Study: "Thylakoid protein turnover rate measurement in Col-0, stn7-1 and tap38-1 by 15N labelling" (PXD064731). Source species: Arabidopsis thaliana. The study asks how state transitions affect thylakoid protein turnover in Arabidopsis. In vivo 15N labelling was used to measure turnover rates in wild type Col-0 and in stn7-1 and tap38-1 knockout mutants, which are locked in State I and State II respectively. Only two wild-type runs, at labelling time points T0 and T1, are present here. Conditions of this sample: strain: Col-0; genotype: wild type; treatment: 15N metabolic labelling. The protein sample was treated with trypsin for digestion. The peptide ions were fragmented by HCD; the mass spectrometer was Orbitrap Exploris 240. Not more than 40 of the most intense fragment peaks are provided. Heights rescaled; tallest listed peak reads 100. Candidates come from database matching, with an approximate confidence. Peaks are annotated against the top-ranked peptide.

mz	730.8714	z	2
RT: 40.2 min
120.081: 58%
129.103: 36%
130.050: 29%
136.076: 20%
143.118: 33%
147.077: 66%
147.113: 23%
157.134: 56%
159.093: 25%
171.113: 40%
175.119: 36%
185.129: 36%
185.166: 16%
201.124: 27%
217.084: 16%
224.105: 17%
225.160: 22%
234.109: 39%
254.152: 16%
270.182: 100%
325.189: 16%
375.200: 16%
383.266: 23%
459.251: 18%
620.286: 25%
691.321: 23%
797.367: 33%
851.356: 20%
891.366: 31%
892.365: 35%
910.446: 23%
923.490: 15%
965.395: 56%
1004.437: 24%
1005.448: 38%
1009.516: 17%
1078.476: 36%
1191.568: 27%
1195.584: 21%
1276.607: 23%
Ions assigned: 147.113 [y1 +K] | 375.200 [y3 +NN] | 620.286 [y6 +GGM] | 691.321 [y7 +A] | 851.356 [y8 +C(+57.02)] | 965.395 [y9 +N] | 1078.476 [y10 +L] | 1191.568 [y11 +L] | 171.113 [b2 +GL] | 270.182 [b3 +V] | 383.266 [b4 +L] | 129.103 [y1-18] | 143.118 [a2]
Putative peptide: GLVLLNC(+57.02)AGGMNNK
Confidence: 99%
Alternative assignments: none found
PTMs: carbamidomethylation on C7 | Formula: C60H105N19O19S2 | Calculated monoisotopic mass: 1459.7276 Da | Precursor mass error: +0.5 ppm | Share of listed intensity explained: 37% | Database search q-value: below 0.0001 | Neutral mass: 1459.728 Da | Order taken from the database: G1-L2, G9-M11